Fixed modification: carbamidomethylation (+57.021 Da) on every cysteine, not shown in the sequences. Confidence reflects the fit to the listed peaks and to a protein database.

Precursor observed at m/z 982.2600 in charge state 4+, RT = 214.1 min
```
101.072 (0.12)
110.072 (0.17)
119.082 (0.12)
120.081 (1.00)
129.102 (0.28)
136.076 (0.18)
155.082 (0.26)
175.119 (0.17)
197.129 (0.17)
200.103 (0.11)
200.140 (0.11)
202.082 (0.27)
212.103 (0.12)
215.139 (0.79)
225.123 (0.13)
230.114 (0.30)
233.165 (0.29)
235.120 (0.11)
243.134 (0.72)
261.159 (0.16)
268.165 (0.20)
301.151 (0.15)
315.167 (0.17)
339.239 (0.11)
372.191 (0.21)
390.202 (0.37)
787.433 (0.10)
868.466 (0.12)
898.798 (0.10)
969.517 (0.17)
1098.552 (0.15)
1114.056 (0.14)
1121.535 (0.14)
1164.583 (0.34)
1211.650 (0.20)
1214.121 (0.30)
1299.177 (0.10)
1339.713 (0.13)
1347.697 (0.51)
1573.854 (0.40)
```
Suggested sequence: EIFISNITQANPGIVTCLENHPHKLETGQFLTFR picked at isotope +1
Certainty: 0.85
Runners-up: another sequence or form, 0.15
PTMs: only the fixed ones
Molecular formula: C176H274N48O52S
Calculated monoisotopic mass: 3923.9992 Da
Bonds covered: 13 of 33
Protein match: Ubiquitin-like modifier-activating enzyme 6 (UBA6, A0AVT1)
Location: 215-248
Taxon: Homo sapiens
Measured neutral mass: 3925.011 Da (M+1 peak)
Order not fixed by the main ion series: E1-I2, I4-N11, G13-I14, C17-H21, P22-K24, G28-F33
Peak labels: 175.119 y1 | 868.466 y7 | 969.517 y8 | 1098.552 y9 | 1211.650 y10 | 1573.854 y13 | 787.433 y13++ | 1114.056 y18++ | 1164.583 y19++ | 1214.121 y20++ | 1299.177 y22++ | 1347.697 y23++ | 898.798 y23+++ | 243.134 b2 | 390.202 b3 | 225.123 b2-H2O | 372.191 b3-H2O | 215.139 a2 | 155.082 int PG | 200.103 int QA | 202.082 int SN | 212.103 int NP | 230.114 int TQ | 233.165 int IF-CO | 235.120 int HP | 261.159 int IF | 268.165 int PGI | 301.151 int TQA | 315.167 int ISN | 101.072 Q immonium | 110.072 H immonium | 120.081 F immonium

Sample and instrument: Sample origin: Homo sapiens. Sample details: material: peripheral blood mononuclear cells; treatment: untreated control; extract: cytoplasmic proteins; method: LC-MS/MS, Q Exactive. Peptides were produced with trypsin as the protease. Ion dissociation was performed by HCD.